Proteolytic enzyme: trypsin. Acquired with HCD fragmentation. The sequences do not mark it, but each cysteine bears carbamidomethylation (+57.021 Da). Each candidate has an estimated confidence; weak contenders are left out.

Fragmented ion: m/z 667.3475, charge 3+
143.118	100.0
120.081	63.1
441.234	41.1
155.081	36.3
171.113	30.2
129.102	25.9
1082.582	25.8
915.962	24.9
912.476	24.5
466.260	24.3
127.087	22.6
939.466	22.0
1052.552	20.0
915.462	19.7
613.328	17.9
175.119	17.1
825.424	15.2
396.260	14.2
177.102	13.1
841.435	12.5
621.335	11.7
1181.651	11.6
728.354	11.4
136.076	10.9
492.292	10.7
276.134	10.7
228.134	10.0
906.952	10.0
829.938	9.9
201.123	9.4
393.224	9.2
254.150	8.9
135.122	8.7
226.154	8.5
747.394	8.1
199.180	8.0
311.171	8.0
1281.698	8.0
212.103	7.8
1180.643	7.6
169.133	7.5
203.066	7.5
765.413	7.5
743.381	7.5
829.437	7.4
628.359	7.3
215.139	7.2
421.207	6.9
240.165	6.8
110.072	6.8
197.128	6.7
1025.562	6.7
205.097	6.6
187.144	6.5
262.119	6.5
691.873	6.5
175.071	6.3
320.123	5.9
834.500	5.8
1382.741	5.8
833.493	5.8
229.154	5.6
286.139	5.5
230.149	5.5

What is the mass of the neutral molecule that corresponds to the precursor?
Subtract 1.00728 from the m/z and multiply the result by 3: 1999.021 Da.

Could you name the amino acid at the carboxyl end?
It is arginine (R).

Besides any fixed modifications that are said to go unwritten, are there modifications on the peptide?
The answer is no.

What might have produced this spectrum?
AVGDFQTTKLNGFEVFAR
Reliability: 99%

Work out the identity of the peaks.
175.119 [y1] | 393.224 [y3] | 492.292 [y4] | 621.335 [y5] | 311.171 [y5++] | 825.424 [y7] | 939.466 [y8] | 1052.552 [y9] | 1180.643 [y10] | 1281.698 [y11] | 1382.741 [y12] | 691.873 [y12++] | 829.437 [y14++] | 915.462 [y16++] | 171.113 [b2] | 228.134 [b3] | 747.394 [y13-NH3++] | 906.952 [y16-NH3++] | 143.118 [a2] | 177.102 [internal GF-CO] | 205.097 [internal GF] | 230.149 [internal TK] | 276.134 [internal FQ] | 320.123 [internal GDF] | 120.081 [immonium F] | 829.938 [y14++ M+1] | 915.962 [y16++ M+1]

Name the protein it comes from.
Integrin alpha-V (Itgav, P43406), residues 352 to 369.

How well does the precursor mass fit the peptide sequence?
The expected m/z is 667.3461, making the error +2.2 ppm.

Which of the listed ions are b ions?
b2 and b3.

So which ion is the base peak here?
m/z: 143.118 | Ion: a2 | Description: the first 2 residues (AV), charge 1+, minus CO